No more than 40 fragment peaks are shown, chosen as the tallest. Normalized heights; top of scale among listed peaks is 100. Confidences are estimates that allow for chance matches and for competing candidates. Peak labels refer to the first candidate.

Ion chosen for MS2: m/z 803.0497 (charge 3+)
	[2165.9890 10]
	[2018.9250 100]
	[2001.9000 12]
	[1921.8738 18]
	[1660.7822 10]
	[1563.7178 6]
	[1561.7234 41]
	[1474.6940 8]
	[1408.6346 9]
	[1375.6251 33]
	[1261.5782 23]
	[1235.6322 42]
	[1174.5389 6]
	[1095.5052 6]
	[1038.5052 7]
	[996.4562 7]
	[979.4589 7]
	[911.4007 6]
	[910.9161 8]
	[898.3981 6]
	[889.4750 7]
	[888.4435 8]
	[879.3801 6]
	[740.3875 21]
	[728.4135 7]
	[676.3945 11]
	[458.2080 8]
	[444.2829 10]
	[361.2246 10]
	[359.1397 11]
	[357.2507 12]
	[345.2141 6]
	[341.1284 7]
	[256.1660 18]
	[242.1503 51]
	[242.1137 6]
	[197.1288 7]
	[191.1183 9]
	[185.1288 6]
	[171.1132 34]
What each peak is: y17 at 2018.93, b3 at 242.15, y13 at 1561.72, b2 at 171.11, y11 at 1375.63, y10 at 1261.58, y16 at 1921.87, y3 at 357.25, y17-NH3 at 2001.90, internal PTC(cam) at 359.14, y14 at 1660.78, y4 at 444.28, y18 at 2165.99, internal PTC(cam)V at 458.21, y15++ at 910.92, y7 at 888.44, y12 at 1474.69, internal PTC(cam)-H2O at 341.13, y6 at 728.41, internal IA at 185.13
Putative peptide: GIAFPTC(cam)VSVNNC(cam)VC(cam)HFSPIK
Estimated confidence: weak, 50%
Alternatives: GIAFPTC(cam)VSVNNC(cam)VC(cam)HFSPLK [weak, 50%]
These differ only by I and L, which have the same mass.
Observed mass: 2406.127 Da

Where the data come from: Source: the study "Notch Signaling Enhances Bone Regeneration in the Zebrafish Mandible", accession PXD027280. Derived from Danio rerio. Sample details: material: regenerating mandible tissue. Proteins were digested with trypsin. Source instrument: Q Exactive HF. Where isotope peaks gave a fragment's charge, it was converted to its singly charged m/z.